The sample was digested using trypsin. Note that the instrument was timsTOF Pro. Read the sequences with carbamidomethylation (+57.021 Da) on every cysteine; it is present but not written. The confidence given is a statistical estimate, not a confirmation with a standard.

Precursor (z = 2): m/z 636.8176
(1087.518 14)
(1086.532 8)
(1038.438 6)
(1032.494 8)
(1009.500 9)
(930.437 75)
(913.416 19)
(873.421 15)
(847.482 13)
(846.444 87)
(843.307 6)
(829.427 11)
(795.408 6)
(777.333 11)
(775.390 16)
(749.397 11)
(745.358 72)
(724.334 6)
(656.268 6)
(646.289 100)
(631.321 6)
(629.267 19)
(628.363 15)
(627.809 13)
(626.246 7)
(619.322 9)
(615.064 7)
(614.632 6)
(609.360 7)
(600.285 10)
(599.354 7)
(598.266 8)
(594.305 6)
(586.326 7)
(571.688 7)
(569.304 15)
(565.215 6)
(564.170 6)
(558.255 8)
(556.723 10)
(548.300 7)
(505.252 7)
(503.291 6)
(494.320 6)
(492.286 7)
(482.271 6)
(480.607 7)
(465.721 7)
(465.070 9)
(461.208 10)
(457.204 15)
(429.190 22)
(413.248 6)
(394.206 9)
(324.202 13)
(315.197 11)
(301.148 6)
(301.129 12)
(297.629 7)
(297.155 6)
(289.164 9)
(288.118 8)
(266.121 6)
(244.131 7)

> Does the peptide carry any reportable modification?
None to report.

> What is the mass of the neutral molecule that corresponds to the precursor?
1271.621 Da; that is (m/z − 1.00728) times 2.

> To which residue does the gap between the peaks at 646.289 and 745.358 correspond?
They sit 99.069 apart, and that matches valine (V) (residue mass 99.068).

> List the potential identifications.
{"SVGVGQVGQGDGGR": "99%"}

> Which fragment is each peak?
| m/z | ion |
|---|---|
| 289.164 | y3 |
| 461.208 | y5 |
| 646.289 | y7 |
| 745.358 | y8 |
| 873.421 | y9 |
| 930.437 | y10 |
| 465.721 | y10++ |
| 1086.532 | y12 |
| 244.131 | b3 |
| 629.267 | y7-NH3 |
| 913.416 | y10-NH3 |
| 457.204 | y10-NH3++ |
| 795.408 | b9-NH3 |
| 627.809 | prec-H2O++ |

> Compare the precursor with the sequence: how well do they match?
The m/z calculates to 636.8182, so the error is -0.9 ppm.

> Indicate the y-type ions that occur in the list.
y3, y5, y7, y8, y9, y10 and y12.